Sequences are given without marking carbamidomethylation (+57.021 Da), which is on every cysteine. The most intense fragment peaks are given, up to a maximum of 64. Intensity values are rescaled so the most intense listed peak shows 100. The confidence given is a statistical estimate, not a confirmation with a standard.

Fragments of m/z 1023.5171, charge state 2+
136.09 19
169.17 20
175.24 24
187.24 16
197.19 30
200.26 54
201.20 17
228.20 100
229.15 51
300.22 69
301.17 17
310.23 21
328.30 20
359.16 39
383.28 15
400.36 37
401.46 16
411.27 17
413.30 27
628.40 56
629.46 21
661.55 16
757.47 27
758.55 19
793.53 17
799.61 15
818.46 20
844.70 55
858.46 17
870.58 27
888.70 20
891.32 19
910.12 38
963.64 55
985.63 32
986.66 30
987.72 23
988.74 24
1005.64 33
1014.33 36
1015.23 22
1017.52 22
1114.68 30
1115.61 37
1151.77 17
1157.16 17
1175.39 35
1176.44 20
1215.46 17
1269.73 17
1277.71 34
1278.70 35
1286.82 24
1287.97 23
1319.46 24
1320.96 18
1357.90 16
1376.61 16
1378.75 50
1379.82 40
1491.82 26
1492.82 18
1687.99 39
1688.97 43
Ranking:
* NIMPVITYEDIEPEINR (0.99)
Mods: none | Elemental formula: C90H144N22O30S | Calculated monoisotopic mass: 2045.0139 Da | Mass error: +2.8 ppm | Matched intensity: 44% | Backbone bonds with an ion: 11 of 16 | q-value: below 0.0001 | Observed mass: 2045.020 Da | Order not fixed by the main ion series: N1-I2, P4-V5, P13-N16
Fragment matches:
y1 175.24
y5 628.40
y6 757.47
y7 870.58
y8 985.63
y9 1114.68
y10 1277.71
y11 1378.75
y12 1491.82
y14 1687.99
y14^2 844.70
y15^2 910.12
b2 228.20
b3 359.16
a2 200.26
prec-18^2 1014.33
Imm-Y 136.09
y5 isotope 629.46
y11 isotope 1379.82
y12 isotope 1492.82
y14 isotope 1688.97

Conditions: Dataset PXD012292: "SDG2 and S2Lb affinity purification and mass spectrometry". The origin of the sample is Arabidopsis thaliana. Recorded for this sample: material: seedlings; time: 10 days old. Digestion: trypsin. These spectra were measured on Orbitrap Fusion. MS2 resolution: low (0.5 m/z tolerance).